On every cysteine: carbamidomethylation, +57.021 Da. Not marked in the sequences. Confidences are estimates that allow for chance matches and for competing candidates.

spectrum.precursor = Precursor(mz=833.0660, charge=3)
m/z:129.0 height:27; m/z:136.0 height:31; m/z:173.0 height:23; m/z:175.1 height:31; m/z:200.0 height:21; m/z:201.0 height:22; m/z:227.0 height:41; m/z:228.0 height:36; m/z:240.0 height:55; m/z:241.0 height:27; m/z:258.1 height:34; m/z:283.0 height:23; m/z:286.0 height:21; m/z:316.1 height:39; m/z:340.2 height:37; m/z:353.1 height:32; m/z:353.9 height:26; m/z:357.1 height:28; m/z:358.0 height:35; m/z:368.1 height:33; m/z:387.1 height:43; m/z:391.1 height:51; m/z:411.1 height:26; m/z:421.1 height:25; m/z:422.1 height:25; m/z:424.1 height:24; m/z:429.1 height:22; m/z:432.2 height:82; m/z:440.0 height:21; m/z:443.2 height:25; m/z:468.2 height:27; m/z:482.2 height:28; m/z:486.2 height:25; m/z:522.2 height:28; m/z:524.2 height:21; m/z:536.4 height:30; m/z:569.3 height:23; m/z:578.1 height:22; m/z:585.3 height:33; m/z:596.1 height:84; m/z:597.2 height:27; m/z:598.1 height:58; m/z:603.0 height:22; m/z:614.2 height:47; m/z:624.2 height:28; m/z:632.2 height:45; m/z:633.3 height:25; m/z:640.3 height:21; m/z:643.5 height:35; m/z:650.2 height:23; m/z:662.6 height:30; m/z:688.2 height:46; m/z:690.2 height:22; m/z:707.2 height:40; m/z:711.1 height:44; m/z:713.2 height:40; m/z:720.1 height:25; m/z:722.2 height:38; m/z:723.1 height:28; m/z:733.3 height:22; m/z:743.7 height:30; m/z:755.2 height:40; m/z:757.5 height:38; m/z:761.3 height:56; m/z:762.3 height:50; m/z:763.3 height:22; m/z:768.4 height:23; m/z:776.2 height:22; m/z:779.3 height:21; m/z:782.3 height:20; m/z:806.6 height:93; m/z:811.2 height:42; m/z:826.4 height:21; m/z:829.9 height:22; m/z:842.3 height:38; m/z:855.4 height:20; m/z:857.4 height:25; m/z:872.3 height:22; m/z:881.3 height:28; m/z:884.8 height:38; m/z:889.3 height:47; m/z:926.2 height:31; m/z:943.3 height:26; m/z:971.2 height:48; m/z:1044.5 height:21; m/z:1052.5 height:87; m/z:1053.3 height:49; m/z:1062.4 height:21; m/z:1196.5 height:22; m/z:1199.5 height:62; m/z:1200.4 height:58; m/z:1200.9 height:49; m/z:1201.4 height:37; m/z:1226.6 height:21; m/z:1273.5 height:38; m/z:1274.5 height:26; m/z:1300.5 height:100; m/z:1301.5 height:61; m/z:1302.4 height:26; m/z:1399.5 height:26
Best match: EQLNEVEQQVTFYQEQISER
Match probability: 99%
PTMs: none; Mass error: -0.3 ppm; Matched intensity: 30%; Bonds covered: 13 of 19; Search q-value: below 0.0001; Protein: Basic region leucine zipper (Tery_3889, Q10XU9); Species: Trichodesmium erythraeum; Order taken from the database: E1-Q2, L3-E5, Q16-I17, S18-E19
Identified fragments: Imm-Y (136.0), y1 (175.1), b2-H2O (240.0), b2 (258.1), y2-H2O (286.0), b3-H2O (353.1), y3 (391.1), b4-NH3 (468.2), y4-H2O (486.2), b5 (614.2), y5 (632.2), b6 (713.2), y6 (761.3), b7 (842.3), y7-NH3 (872.3), y7 (889.3), y8 (1052.5), y8 isotope (1053.3), y9 (1199.5), y9 isotope (1200.4), y10 (1300.5), y10 isotope (1301.5), y11 (1399.5)

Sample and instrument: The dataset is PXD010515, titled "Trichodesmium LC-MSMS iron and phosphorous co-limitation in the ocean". The sample was sourced from Trichodesmium erythraeum IMS101. Sample conditions: strain: IMS101. The sample was digested using trypsin. The mass spectrometer used for acquisition was Orbitrap Fusion. Fragment m/z values are accurate only to about 0.5.